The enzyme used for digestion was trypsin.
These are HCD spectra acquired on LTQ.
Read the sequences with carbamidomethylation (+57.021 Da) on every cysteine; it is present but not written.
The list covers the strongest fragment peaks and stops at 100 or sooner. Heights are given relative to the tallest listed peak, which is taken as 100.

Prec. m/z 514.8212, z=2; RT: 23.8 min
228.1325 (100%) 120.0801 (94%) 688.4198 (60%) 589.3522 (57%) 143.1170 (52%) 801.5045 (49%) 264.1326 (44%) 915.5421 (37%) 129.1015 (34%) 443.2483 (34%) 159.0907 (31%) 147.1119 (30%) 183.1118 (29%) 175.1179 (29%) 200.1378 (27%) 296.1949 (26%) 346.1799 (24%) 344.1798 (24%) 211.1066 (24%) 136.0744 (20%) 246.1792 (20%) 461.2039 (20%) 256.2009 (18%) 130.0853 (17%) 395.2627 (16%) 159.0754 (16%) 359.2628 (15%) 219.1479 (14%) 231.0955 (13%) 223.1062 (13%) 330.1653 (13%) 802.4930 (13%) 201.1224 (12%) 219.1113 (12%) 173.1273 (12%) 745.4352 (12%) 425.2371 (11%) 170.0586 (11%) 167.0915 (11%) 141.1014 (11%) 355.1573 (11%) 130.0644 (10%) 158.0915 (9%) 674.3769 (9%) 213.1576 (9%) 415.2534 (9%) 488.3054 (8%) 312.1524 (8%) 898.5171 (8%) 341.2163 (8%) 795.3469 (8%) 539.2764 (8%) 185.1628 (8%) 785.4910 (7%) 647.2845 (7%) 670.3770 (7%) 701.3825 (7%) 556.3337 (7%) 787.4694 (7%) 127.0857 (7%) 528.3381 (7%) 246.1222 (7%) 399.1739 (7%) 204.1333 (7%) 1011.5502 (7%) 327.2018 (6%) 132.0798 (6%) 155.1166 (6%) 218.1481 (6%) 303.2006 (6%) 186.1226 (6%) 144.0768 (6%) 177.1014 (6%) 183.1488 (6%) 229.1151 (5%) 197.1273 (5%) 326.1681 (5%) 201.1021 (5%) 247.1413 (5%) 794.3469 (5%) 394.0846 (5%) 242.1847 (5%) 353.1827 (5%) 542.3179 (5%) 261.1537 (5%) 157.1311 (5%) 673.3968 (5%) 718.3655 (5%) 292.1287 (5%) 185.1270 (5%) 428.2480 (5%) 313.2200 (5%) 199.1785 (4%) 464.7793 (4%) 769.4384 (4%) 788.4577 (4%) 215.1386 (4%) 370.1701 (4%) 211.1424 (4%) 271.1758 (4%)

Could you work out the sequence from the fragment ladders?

Given a precursor m/z of 514.8212 and a charge of 2+, the neutral mass equals 1027.628 Da.

y ions read from the C-terminal end; the starting point is water plus a proton (19.018):
y1 147.1119: +128.0941 = K
y2 246.1792: +99.0673 = V
y3 359.2628: +113.0836 = L/I
y4 488.3054: +129.0426 = E
y5 589.3522: +101.0468 = T
y6 688.4198: +99.0676 = V
y7 801.5045: +113.0847 = L/I
y8 915.5421: +114.0376 = N
Gap between the last y ion and the whole peptide (MH+): 113.09 = L/I

Take a proton (1.007) as the start and read the b series from the N-terminus:
b2 228.1325: +227.1252 = a gap (could be A + R, or L/I + N, or Q + V, in either order)
b3 341.2163: +113.0838 = L/I
b? 670.3770: +329.1607 = a gap that this step does not resolve
Beyond the last b ion, up to the whole peptide (MH+, less water): 340.25 = a gap that this step does not resolve

The peptide matched here is INIVTEIVK; its mass is calculated as 1027.628 Da. Telling L from I takes more than these masses.

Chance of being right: 0.99
Marked peaks:
147.1119 y1+
246.1792 y2+
359.2628 y3+
488.3054 y4+
589.3522 y5+
688.4198 y6+
801.5045 y7+
915.5421 y8+
228.1325 b2+
341.2163 b3+
670.3770 b6+
129.1015 y1-H2O+
130.0853 y1-NH3+
898.5171 y8-NH3+
211.1066 b2-NH3+
200.1378 a2+
313.2200 a3+
312.1524 int(VTE-H2O)
326.1681 int(TEI-H2O)
327.2018 int(NIV)
330.1653 int(VTE)
344.1798 int(TEI)
428.2480 int(NIVT)
443.2483 int(IVTE)